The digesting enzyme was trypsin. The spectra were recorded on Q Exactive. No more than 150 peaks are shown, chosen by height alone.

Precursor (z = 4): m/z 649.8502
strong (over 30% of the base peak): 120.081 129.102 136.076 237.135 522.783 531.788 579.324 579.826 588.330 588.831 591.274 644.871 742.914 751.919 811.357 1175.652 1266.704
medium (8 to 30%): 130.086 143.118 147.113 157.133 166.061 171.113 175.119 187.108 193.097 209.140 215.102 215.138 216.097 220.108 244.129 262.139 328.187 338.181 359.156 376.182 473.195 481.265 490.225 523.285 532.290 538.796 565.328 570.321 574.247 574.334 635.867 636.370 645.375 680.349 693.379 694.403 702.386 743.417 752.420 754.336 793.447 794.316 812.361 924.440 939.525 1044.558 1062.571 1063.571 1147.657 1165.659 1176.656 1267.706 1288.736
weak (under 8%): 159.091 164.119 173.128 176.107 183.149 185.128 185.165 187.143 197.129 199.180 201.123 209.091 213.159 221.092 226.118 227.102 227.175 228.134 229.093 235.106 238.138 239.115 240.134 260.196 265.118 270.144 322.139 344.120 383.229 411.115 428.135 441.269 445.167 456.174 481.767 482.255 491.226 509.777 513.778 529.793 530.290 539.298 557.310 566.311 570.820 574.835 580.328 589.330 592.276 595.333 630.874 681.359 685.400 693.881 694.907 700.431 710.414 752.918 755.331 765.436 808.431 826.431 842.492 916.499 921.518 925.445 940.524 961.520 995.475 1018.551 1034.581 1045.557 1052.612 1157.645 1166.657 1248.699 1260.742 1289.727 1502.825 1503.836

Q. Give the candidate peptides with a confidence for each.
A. VHTADRIPATLIVDVALGYTNNDK, 99%

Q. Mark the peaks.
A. y1 147.11 | y2 262.14 | y3 376.18 | y4 490.23 | y5 591.27 | y6 754.34 | y7 811.36 | y8 924.44 | y9 995.48 | b2 237.14 | b3 338.18 | b6 680.35 | b9 961.52 | b9^2 481.27 | b10 1062.57 | b10^2 531.79 | b11 1175.65 | b11^2 588.33 | b12 1288.74 | b12^2 644.87 | b13^2 694.40 | b14 1502.83 | b14^2 751.92 | y1-H2O 129.10 | y1-NH3 130.09 | y2-H2O 244.13 | y3-NH3 359.16 | y4-NH3 473.20 | y5-NH3 574.25 | b10-H2O 1044.56 | b10-H2O^2 522.78 | b11-H2O 1157.65 | b11-H2O^2 579.32 | b12-H2O^2 635.87 | b13-H2O^2 685.40 | b14-H2O^2 742.91 | a2 209.14 | a11 1147.66 | a12 1260.74 | int. VA-CO 143.12 | int. AL-CO 157.13 | int. VA 171.11 | int. AL 185.13 | int. IV-CO 185.17 | int. VD-CO 187.11 | int. TL-CO 187.14 | int. GY-CO 193.10 | int. TL-H2O 197.13 | int. LI-CO 199.18 | int. IV 213.16 | int. VD 215.10 | int. TL 215.14 | int. TN 216.10 | int. GY 221.09 | int. LI 227.18 | int. NN 229.09 | int. HT 239.12 | int. YT 265.12 | int. PAT 270.14 | int. GYT 322.14 | int. IVD 328.19 | int. NND 344.12 | int. IPAT 383.23 | int. LIVD 441.27 | int. TNND 445.17 | imm. Y 136.08 | b2 13C 238.14 | b9^2 13C 481.77 | y4 13C 491.23 | b10-H2O^2 13C 523.29 | b10^2 13C 532.29 | b11-H2O^2 13C 579.83 | b11-H2O^2 13C2 580.33 | b11^2 13C 588.83 | b11^2 13C2 589.33 | y5 13C 592.28 | b12-H2O^2 13C 636.37 | b12^2 13C 645.38 | b13^2 13C 694.91 | b14-H2O^2 13C 743.42 | b14^2 13C 752.42 | b14^2 13C2 752.92 | y7 13C 812.36 | y8 13C 925.45 | b10-H2O 13C 1045.56 | b10 13C 1063.57 | b11 13C 1176.66 | b14 13C 1503.84

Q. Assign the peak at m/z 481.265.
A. Peak m/z 481.265 -> b9^2: the first 9 residues (VHTADRIPA), charge 2+.